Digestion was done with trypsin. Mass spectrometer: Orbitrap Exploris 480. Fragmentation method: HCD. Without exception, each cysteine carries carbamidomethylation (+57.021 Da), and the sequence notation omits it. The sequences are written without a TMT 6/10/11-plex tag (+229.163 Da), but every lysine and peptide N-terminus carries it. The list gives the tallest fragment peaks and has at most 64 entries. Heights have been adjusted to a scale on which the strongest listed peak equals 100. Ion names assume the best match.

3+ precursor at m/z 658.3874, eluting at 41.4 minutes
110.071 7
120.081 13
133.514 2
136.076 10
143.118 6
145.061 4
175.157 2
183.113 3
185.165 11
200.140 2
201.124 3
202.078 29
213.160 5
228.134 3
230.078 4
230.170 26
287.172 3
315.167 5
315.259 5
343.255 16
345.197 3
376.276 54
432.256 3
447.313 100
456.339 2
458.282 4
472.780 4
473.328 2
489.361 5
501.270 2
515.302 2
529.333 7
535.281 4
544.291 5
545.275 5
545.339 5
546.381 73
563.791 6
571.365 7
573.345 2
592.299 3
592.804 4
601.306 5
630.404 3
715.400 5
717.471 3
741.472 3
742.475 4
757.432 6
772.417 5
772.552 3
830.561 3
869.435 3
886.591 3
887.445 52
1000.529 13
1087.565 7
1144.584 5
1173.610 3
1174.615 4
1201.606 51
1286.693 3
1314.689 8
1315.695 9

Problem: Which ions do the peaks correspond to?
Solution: 145.061 (SG internal); 183.113 (LS-H2O internal); 185.165 (LV-CO internal); 201.124 (LS internal); 213.160 (LV internal); 228.134 (GGI internal); 230.078 (GGD internal); 230.170 (whole tag); 315.167 (LSGG internal); 315.259 (a1); 343.255 (b1); 376.276 (y1); 447.313 (y2); 529.333 (b2); 546.381 (y3); 715.400 (b4); 772.417 (b5); 772.552 (y5); 869.435 (b6-H2O); 886.591 (y7); 887.445 (b6); 1000.529 (b7); 1087.565 (b8); 1144.584 (b9); 1173.610 (a10); 1174.615 (a10 M+1); 1201.606 (b10); 1286.693 (a11); 1314.689 (b11); 1315.695 (b11 M+1)

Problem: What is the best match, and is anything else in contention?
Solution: IWEGGDLSGGILVAK (0.99)

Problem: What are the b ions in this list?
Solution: b1, b2, b4, b5, b6, b7, b8, b9, b10 and b11.

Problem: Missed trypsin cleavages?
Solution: None.